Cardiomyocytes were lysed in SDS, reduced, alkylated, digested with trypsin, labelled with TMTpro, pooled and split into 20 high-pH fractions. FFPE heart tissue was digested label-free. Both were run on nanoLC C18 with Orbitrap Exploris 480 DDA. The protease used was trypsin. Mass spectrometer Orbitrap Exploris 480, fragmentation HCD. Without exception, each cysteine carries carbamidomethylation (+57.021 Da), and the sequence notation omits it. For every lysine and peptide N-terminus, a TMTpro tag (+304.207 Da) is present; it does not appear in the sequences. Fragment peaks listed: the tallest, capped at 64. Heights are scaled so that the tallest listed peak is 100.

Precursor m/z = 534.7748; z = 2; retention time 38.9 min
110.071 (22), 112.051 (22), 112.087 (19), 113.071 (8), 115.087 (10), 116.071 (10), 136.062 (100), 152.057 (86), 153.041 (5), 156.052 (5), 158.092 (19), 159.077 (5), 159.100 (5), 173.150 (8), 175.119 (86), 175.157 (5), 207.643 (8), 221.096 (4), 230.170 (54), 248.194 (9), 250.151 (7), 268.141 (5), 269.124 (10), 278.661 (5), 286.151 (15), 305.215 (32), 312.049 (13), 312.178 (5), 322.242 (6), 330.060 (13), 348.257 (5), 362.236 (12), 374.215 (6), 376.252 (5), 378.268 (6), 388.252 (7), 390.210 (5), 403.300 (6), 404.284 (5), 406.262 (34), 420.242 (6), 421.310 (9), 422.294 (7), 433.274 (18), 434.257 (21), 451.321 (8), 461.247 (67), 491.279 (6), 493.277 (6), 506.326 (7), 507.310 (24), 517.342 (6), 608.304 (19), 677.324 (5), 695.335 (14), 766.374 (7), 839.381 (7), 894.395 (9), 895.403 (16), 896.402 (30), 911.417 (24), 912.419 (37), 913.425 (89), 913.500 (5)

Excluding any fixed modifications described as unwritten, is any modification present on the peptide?
Nope.

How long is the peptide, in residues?
7 residues long.

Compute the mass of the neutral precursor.
1067.535 Da, i.e. (m/z − 1.00728) × 2.

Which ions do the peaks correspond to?
112.087 imm R-17, 158.092 y1-17, 175.119 y1, 286.151 y2-17, 305.215 whole tag, 362.236 b1, 374.215 y3, 461.247 y4, 493.277 b2, 608.304 b3, 677.324 b4-18, 695.335 b4, 766.374 b5

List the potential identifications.
- GMDSAQR [very high, 99%]